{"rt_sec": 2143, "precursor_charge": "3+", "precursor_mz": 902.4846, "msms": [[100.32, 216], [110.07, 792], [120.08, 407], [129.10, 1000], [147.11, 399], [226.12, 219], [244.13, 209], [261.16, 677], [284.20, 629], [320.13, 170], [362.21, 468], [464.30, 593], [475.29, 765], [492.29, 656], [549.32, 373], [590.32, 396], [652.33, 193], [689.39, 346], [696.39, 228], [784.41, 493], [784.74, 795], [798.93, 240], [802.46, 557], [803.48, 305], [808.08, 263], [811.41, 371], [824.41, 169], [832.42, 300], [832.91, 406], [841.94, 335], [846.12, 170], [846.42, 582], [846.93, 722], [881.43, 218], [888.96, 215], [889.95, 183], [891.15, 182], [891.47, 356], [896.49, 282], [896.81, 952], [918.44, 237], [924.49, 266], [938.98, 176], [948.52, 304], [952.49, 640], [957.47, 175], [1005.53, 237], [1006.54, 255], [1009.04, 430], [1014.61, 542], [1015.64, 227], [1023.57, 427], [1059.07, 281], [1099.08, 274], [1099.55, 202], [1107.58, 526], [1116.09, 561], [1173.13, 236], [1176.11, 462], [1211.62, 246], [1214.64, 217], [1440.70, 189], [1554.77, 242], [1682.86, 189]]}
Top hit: GLIAHGFDLVSGGTDNHLVLVDLTNK
P(correct): 0.99
Theoretical neutral mass: 2704.4184 Da
Precursor error: +5.0 ppm
Matched intensity: 70%
Bonds covered: 18 of 25
From protein: Serine hydroxymethyltransferase (glyA, A0A4P6HII6)
Location: 295-320
Measured neutral mass: 2704.432 Da
Ion assignments: imm. H at 110.07; imm. F at 120.08; y1-H2O at 129.10; y1 at 147.11; y2-NH3 at 244.13; y2 at 261.16; b3 at 284.20; int GFD at 320.13; y3 at 362.21; a5 at 464.30; y4 at 475.29; b5 at 492.29; b6 at 549.32; y5 at 590.32; y6 at 689.39; b7 at 696.39; y7 at 802.46; b8 at 811.41; y16++ at 841.94; b17++ at 846.42; y17++ at 891.47; parent-H2O+++ at 896.49; parent-NH3+++ at 896.81; b9 at 924.49; b19++ at 952.49; y19++ at 1005.53; b20++ at 1009.04; y9 at 1014.61; b10 at 1023.57; y21-NH3++ at 1099.08; y21++ at 1107.58; b22++ at 1116.09; y22++ at 1176.11; y23++ at 1211.62; b24-NH3++ at 1214.64; b15 at 1440.70; b16 at 1554.77; y16 at 1682.86

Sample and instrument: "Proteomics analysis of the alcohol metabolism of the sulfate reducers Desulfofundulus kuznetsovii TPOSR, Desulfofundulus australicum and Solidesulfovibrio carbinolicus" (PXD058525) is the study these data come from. Experimental condition: material: cells; genotype: wild type; treatment: electron donor: ethanol; dose: 20 mM; medium: sulfate basal medium with cobalt and vitamin B12; time: mid-exponential phase. The protease here was trypsin. Mass spectrometer: Orbitrap Exploris 480. Fragmentation method: HCD.